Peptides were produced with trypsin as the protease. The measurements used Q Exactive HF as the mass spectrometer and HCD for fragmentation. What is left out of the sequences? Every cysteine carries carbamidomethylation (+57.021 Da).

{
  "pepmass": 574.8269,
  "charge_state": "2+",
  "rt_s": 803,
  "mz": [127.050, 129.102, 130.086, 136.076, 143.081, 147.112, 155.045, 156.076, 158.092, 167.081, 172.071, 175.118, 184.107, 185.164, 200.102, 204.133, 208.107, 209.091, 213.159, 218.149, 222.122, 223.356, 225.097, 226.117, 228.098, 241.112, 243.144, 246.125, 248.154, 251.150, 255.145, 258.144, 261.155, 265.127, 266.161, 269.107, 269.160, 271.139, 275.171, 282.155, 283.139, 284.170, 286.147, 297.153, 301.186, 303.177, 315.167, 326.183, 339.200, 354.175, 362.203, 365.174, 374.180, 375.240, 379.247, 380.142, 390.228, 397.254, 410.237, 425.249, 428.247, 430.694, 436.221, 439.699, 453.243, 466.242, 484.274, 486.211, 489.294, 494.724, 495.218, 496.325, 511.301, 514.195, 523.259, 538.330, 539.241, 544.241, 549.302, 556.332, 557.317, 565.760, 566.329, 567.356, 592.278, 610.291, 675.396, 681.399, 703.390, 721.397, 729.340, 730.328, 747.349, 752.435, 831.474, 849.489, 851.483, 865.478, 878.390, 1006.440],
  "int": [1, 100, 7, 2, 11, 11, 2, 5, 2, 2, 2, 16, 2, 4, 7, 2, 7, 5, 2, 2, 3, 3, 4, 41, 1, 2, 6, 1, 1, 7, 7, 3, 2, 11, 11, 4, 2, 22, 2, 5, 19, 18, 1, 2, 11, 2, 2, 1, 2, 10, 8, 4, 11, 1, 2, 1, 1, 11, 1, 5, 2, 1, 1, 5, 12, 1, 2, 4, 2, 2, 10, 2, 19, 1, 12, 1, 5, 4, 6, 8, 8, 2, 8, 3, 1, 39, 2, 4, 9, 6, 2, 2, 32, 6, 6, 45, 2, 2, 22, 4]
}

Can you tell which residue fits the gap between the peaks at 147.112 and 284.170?
With a residue mass of 137.059, histidine (H) matches the gap of 137.058.

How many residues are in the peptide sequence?
11 residues long.

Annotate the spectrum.
y1-H2O (129.10), y1-NH3 (130.09), y1 (147.11), b2-NH3 (155.05), b2 (172.07), b5-NH3²⁺ (226.12), y2-H2O (266.16), b3-H2O (282.16), b3-NH3 (283.14), y2 (284.17), internal PANA (354.18), y3 (397.25), y8²⁺ (425.25), internal PANAV (453.24), y9²⁺ (489.29), y4 (496.33), internal PANAVL (566.33), y5 (567.36), y6 (681.40), y7 (752.44), y8 (849.49), b9 (865.48)

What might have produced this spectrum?
#1 GNKPANAVLHK [99%]

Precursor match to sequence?
The deviation from the calculated m/z of 574.8304 is -6.0 ppm.